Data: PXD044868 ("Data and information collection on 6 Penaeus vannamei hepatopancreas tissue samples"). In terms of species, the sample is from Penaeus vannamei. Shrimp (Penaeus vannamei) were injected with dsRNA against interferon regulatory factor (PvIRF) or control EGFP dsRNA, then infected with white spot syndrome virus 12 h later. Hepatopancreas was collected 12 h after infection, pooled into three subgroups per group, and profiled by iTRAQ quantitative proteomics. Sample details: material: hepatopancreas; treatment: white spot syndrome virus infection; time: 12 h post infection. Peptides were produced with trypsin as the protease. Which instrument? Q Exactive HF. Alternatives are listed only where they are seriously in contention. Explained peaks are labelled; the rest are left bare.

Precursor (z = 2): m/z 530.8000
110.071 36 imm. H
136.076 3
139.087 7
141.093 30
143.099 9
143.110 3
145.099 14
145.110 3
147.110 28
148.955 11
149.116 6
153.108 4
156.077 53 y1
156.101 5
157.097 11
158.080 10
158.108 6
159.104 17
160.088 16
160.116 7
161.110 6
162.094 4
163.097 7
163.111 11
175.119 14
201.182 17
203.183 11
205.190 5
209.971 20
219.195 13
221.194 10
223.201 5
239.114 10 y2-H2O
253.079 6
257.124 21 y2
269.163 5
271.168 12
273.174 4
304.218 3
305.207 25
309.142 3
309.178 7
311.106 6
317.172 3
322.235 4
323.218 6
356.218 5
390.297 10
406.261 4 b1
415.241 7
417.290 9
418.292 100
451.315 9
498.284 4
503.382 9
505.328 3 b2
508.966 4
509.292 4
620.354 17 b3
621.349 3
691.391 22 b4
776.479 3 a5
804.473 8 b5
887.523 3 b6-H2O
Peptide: [iTRAQ8plex]-TVDAITH, probability 98%
PTMs: an iTRAQ 8-plex tag on the N-terminus | Molecular formula: C39[13C]7H77N12[15N]O15 | Calculated mass: 1059.5867 Da | Explained intensity: 24% | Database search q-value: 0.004 | From protein: Enoyl-CoA hydratase domain-containing protein 3, mitochondrial (C7M84_010103, A0A423T5T1) | Cleavage: one end was not made by the enzyme | Stretches of unproven order: none